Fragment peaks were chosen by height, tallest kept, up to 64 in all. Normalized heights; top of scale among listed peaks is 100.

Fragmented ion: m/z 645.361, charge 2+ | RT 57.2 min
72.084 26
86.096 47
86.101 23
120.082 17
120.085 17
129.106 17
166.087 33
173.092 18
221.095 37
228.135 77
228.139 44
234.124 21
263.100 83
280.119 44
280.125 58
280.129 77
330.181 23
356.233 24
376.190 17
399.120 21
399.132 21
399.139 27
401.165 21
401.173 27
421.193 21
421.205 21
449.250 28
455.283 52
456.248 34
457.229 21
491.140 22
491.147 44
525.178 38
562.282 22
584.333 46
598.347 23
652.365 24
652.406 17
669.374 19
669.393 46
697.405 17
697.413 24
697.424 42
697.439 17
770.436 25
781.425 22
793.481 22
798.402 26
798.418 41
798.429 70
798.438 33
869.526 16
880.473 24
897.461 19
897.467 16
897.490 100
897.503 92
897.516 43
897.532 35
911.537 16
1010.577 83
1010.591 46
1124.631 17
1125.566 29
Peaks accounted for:
166.087 y1+
280.129 y2+
669.393 b6+
798.438 b7+
897.503 b8+
449.250 b8++
1010.591 b9+
1124.631 b10+
263.100 y2-NH3+
376.190 y3-NH3+
652.365 b6-NH3+
880.473 b8-NH3+
173.092 a2+
770.436 a7+
455.283 internal-LEVL
456.248 internal-NLEV
86.096 immonium L/I
120.082 immonium F
Ranking:
* AELKNLEVLNF	0.99
Mods: none
Calculated monoisotopic mass: 1288.7027 Da
Backbone bonds with an ion: 5 of 10
Species: Homo sapiens
Order not fixed by the main ion series: A1-L6

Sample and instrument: Material from Homo sapiens was analysed. Sample conditions: strain: LCL 721.220; material: B-lymphoblast cell line; genotype: HLA-B*44:05 with tapasin; extract: MHC class I immunoaffinity purified peptides, acid eluted; fraction: 1. The peptides were analyzed without enzymatic digestion. Mass spectrometer used: TripleTOF 5600.